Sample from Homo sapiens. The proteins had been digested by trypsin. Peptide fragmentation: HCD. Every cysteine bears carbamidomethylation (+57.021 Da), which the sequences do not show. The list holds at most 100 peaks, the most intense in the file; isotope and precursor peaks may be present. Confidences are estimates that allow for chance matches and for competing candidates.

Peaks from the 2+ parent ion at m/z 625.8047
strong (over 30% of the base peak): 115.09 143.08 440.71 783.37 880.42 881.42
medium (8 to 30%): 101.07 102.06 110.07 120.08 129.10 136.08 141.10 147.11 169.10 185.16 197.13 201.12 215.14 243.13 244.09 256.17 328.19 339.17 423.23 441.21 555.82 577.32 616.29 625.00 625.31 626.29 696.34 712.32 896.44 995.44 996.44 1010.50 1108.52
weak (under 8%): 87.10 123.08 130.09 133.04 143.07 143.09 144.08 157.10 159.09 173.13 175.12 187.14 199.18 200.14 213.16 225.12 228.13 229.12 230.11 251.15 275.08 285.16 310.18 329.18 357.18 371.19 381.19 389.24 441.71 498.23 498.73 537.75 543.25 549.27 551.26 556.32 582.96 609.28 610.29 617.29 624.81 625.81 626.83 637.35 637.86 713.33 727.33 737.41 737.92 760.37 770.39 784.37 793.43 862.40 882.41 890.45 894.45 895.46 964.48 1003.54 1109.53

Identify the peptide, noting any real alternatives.
1. [+43.0058]-VLDPASSDFTR, probability 99%

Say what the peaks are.
115.09  a1
120.08  imm. F
141.10  int. PA-CO
143.08  b1
144.08  b1+i
169.10  int. PA
175.12  y1
201.12  int. LD-CO
229.12  int. LD
256.17  b2
371.19  b3
423.23  y3
440.71  y8^2
441.21  y8^2+i
441.71  y8^2+2i
498.23  y9^2
625.81  prec^2
712.32  y6
713.33  y6+i
783.37  y7
784.37  y7+i
862.40  y8-H2O
880.42  y8
881.42  y8+i
995.44  y9
996.44  y9+i
1108.52  y10

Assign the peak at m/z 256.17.
For m/z 256.17, the assignment is b2: the first 2 residues (VL), charge 1+.